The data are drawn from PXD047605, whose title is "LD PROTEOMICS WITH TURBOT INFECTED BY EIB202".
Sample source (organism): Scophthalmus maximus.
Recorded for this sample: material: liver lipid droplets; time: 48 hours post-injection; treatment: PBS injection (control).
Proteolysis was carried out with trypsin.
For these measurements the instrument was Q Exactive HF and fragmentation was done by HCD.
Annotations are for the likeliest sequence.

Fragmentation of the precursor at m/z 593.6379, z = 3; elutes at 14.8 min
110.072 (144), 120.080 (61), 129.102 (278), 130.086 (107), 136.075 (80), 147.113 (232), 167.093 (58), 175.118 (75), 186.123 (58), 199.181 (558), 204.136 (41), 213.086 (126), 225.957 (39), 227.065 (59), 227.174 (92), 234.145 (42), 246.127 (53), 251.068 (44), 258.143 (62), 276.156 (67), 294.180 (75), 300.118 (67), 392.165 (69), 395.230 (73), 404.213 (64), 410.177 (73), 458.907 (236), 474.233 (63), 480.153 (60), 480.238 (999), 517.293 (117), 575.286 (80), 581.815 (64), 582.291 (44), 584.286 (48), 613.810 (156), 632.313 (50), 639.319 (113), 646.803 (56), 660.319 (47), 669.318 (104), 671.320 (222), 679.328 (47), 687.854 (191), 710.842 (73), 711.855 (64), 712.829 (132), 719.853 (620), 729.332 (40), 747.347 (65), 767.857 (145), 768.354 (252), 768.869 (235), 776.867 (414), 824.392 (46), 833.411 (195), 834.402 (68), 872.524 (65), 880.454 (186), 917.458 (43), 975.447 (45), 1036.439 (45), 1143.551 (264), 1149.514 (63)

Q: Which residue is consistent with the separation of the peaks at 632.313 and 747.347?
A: The spacing of 115.034 matches aspartate (D), whose residue mass is 115.027.

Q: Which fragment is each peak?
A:
m/z 147.11: y1
m/z 276.16: y2
m/z 404.21: y3
m/z 517.29: y4
m/z 632.31: y5
m/z 747.35: y6
m/z 917.46: y8
m/z 1143.55: y10
m/z 669.32: y11^2+
m/z 712.83: y12^2+
m/z 776.87: y13^2+
m/z 833.41: y14^2+
m/z 227.17: b2
m/z 129.10: y1-18
m/z 130.09: y1-17
m/z 258.14: y2-18
m/z 729.33: y6-18
m/z 660.32: y11-18^2+
m/z 767.86: y13-18^2+
m/z 768.35: y13-17^2+
m/z 824.39: y14-18^2+
m/z 679.33: b12-18^2+
m/z 199.18: a2
m/z 392.17: internal QSH[+57.0215]-18
m/z 410.18: internal QSH[+57.0215]
m/z 110.07: imm. H

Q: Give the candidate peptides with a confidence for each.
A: LIQSH[+57.0215]PEAVDDIQEK
ID confidence: probable, 90%

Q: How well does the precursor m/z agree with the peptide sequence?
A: Computed m/z 593.6355, giving +4.1 ppm error.

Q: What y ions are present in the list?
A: y1, y2, y3, y4, y5, y6, y8, y10, y11, y12, y13 and y14.

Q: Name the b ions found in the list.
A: b2.

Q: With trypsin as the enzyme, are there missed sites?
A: No.